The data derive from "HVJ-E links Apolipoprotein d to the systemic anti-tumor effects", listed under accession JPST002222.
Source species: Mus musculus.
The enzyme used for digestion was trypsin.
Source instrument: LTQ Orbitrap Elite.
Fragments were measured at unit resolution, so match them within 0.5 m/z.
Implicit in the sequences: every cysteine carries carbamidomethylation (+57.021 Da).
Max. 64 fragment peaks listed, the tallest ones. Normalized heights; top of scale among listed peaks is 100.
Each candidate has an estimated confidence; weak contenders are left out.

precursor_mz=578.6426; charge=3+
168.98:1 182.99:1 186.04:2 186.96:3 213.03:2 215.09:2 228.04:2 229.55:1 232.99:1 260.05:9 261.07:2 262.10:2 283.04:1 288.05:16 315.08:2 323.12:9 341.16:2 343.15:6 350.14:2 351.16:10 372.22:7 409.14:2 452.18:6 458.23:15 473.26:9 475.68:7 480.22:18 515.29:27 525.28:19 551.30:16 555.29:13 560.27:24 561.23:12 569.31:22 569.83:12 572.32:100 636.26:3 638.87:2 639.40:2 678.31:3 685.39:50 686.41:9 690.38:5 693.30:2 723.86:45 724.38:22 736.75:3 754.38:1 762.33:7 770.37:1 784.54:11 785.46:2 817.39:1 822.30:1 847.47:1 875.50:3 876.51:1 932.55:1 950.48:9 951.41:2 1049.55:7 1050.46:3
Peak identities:
* 572.32 = y6
* 685.39 = y7
* 723.86 = y13^2+
* 515.29 = y5
* 525.28 = b8^2+
* 288.05 = b2
* 458.23 = y4
* 555.29 = y6-17
* 784.54 = y8
* 260.05 = a2
* 950.48 = b7
* 686.41 = y7 isotope
* 473.26 = b4
* 475.68 = b7^2+
* 1049.55 = b8
* 636.26 = b5
* 1050.46 = b8 isotope
* 736.75 = b13^2+
* 678.31 = b12-18^2+
* 638.87 = b11^2+
* 785.46 = y8 isotope
* 951.41 = b7 isotope
Best match: TWGKYWQVLGGPVSR (prob. 99%)
Molecular formula: C82H120N22O20
Calculated monoisotopic mass: 1732.9049 Da
Matched intensity: 62%
Cleavages seen: 9 of 14
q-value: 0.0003
Protein's organism: Mus musculus